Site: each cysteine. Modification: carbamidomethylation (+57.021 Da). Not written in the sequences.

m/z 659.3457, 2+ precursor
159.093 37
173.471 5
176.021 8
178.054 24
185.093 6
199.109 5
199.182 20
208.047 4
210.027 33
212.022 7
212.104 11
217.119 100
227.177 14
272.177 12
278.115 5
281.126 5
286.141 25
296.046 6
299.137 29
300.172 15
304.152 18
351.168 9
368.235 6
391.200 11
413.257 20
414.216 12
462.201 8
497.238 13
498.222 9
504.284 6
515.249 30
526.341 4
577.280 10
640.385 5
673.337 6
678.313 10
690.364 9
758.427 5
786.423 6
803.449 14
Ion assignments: 217.12 y2, 304.15 y3, 515.25 y5, 678.31 y6, 227.18 b2, 413.26 b3, 526.34 b4, 640.39 b5, 803.45 b6, 199.11 y2-18, 286.14 y3-18, 497.24 y5-18, 498.22 y5-17, 786.42 b6-17, 199.18 a2, 185.09 internal-SP, 212.10 internal-PN, 272.18 internal-LW-28, 278.12 internal-NY, 281.13 internal-PNS-18, 299.14 internal-PNS, 300.17 internal-LW, 391.20 internal-LNY, 414.22 internal-WLN, 462.20 internal-YPNS, 577.28 internal-WLNY, 159.09 imm. W
Interpretation: ILWLNYPNSPT
How sure: firm, 99%
Not ruled out: none close
Modifications: none
Molecular formula: C63H92N14O17
Theoretical neutral mass: 1316.6765 Da
Precursor error: +0.3 ppm
Matched intensity: 78%
Cleavages seen: 7 of 10
Source protein: LL-diaminopimelate aminotransferase (dapC, Q1Q3U7)
Termini: one end was not made by the enzyme

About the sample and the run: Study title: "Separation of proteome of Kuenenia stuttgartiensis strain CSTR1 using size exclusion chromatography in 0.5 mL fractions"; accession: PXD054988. The specimen is from Candidatus Kuenenia stuttgartensis. Recorded for this sample: run type: fraction series; strain: CSTR1; material: cell extract; extract: size exclusion fraction F17 (0.5 mL); fraction: F17. Cleavage enzyme: trypsin. How were the spectra acquired? On Orbitrap Fusion, using HCD.